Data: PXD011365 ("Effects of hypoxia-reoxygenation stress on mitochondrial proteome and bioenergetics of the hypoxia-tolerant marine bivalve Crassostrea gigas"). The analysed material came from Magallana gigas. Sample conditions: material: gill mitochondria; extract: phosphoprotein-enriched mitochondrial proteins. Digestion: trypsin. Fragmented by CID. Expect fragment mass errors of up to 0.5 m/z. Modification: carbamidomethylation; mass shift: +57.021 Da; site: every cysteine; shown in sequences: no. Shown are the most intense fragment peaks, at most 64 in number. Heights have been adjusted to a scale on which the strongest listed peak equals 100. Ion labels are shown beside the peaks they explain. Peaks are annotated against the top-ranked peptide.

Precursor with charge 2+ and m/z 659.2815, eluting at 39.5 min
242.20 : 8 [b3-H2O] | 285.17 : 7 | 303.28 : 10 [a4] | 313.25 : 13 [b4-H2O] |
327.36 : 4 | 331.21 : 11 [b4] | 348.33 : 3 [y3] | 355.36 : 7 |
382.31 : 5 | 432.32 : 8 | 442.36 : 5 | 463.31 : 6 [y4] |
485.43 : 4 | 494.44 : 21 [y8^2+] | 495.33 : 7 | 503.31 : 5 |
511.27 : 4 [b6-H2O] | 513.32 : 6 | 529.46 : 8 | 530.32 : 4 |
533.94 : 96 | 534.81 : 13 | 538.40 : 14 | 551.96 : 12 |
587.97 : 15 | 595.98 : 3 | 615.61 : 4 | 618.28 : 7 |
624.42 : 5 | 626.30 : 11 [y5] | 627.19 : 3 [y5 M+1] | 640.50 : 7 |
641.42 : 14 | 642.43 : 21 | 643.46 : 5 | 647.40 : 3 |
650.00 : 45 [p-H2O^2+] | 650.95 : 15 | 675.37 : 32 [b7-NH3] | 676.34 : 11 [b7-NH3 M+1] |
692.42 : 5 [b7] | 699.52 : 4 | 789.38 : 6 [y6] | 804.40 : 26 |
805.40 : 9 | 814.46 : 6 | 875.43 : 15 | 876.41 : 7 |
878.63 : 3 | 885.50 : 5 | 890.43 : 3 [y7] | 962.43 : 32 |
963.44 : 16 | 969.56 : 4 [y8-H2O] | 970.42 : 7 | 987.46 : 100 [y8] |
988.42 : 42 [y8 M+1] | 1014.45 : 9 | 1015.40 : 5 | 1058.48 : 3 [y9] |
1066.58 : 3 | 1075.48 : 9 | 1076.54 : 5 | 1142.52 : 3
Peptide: SN(deam)GAPTYYDSNK
Confidence: secure
Alternative assignments: none in contention
Modifications: deamidation on N2 | Calculated mass: 1316.5521 Da | Precursor error: -2.8 ppm | Share of listed intensity explained: 42% | Backbone bonds with an ion: 7 of 11 | Residues whose order the peaks leave open: S1-G3, S10-K12